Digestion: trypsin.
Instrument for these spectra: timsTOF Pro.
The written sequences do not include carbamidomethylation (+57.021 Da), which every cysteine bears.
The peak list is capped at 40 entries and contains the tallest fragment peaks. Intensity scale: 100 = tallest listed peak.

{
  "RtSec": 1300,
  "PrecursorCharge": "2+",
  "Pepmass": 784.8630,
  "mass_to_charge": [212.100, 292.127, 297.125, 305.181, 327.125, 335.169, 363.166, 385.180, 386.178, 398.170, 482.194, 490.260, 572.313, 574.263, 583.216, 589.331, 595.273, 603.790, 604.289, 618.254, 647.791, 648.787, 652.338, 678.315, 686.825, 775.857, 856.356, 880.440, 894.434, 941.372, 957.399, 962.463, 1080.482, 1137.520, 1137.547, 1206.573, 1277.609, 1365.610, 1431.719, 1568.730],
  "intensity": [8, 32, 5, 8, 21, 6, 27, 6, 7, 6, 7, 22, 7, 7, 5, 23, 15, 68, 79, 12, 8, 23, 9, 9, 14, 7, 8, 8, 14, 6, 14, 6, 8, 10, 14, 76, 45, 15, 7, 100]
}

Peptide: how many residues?
15 amino acid residues.

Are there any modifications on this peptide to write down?
None to report.

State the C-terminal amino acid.
K (lysine).

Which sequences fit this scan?
AGYAPNDYQVGQTGK (prob. 99%)

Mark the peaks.
prec (1568.730); y11 2+ 13C (604.289); y11 (1206.573); y11 2+ (603.790); y12 (1277.609); b3 (292.127); b4 (363.166); y6 (589.331); y5 (490.260); b13 (1365.610); y11-NH3 2+ (595.273); int PNDYQ (618.254); y3 (305.181); int PN (212.100); y8 (880.440); b6 (574.263); y6-NH3 (572.313); prec-H2O 2+ (775.857); a4 (335.169)

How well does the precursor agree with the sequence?
The theoretical value, m/z 784.8706, yields a relative error of -9.7 ppm.

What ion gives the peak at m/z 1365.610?
The signal at m/z 1365.610 corresponds to b13, namely the first 13 residues (AGYAPNDYQVGQT), charge 1+.

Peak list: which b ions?
b3, b4, b6 and b13.